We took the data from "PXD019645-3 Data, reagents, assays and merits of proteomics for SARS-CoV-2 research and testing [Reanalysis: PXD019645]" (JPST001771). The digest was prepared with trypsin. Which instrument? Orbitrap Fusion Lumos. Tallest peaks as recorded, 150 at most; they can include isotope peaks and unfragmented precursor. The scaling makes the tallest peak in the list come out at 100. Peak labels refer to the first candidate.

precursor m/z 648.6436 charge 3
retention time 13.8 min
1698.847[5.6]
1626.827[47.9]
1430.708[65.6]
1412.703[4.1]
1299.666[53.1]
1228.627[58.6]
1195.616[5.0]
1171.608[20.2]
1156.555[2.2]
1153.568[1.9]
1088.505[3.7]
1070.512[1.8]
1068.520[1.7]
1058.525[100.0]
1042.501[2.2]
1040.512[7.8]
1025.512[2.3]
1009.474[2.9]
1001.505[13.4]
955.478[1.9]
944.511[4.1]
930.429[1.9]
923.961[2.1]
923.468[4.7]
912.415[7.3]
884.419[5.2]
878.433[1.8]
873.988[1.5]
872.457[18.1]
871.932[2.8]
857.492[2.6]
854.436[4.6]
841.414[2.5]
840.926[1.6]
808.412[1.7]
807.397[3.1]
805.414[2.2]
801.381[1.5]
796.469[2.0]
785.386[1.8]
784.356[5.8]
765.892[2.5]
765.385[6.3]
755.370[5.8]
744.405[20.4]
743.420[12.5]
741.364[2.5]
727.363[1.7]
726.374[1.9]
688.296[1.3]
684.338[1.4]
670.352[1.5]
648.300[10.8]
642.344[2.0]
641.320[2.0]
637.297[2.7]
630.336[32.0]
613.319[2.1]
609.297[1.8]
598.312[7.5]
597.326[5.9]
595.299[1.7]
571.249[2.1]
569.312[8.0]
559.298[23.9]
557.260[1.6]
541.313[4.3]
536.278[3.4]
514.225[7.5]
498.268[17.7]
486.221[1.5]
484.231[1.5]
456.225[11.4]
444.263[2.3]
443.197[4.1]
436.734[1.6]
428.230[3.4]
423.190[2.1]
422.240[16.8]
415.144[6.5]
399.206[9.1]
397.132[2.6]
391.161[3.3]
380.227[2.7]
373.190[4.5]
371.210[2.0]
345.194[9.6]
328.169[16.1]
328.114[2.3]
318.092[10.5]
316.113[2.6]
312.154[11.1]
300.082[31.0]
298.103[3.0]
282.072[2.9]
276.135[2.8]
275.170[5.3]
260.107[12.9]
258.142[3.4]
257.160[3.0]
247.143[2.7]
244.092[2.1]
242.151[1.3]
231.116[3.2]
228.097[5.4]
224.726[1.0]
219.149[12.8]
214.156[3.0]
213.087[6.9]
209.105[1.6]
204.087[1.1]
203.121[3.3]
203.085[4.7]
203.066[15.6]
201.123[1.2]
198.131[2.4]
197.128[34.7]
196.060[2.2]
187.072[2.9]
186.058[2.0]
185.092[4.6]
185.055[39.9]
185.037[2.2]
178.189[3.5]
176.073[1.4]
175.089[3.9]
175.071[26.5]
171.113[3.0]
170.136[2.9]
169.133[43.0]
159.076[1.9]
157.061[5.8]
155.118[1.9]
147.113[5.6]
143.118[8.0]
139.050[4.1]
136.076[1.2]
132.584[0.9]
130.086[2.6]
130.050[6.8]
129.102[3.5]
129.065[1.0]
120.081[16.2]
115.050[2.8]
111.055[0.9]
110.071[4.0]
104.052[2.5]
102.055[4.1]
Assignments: 147.113 y1, 275.170 y2, 422.240 y3, 559.298 y4, 630.336 y5, 743.420 y6, 872.457 y7, 436.734 y7++, 1001.505 y8, 1058.525 y9, 1171.608 y10, 1228.627 y11, 1299.666 y12, 1430.708 y13, 765.385 y14++, 1626.827 y15, 203.066 b2, 318.092 b3, 415.144 b4, 129.102 y1-H2O, 130.086 y1-NH3, 257.160 y2-H2O, 258.142 y2-NH3, 1040.512 y9-H2O, 1412.703 y13-H2O, 185.055 b2-H2O, 300.082 b3-H2O, 397.132 b4-H2O, 175.071 a2, 129.065 internal AG, 143.118 internal GI-CO, 159.076 internal GE-CO, 169.133 internal PV-CO, 171.113 internal GI, 175.089 internal MA-CO, 185.092 internal DP-CO, 187.072 internal GE, 197.128 internal PV, 203.085 internal MA, 203.121 internal VM-CO, 213.087 internal DP, 231.116 internal VM, 242.151 internal AGI, 260.107 internal MAG, 276.135 internal FQ, 298.103 internal GEE-H2O, 312.154 internal DPV, 316.113 internal GEE, 328.169 internal PVM, 373.190 internal MAGI, 399.206 internal PVMA, 443.197 internal DPVM, 456.225 internal PVMAG, 484.231 internal AHFQ, 569.312 internal PVMAGI, 102.055 imm E, 104.052 imm M, 110.071 imm H, 120.081 imm F, 170.136 internal PV-CO M+1, 176.073 a2 M+1, 186.058 b2-H2O M+1, 198.131 internal PV M+1, 204.087 internal MA M+1, 765.892 y14++ M+1
Potential peptides:
- DSDPVMAGIGEEIAHFQK (99%)
Mods: none | Chemical formula: C84H130N22O29S | Theoretical neutral mass: 1942.9095 Da | Mass error: -0.3 ppm | Intensity explained: 75% | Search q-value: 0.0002 | Precursor neutral mass: 1942.909 Da | Residues whose order the peaks leave open: D1-S2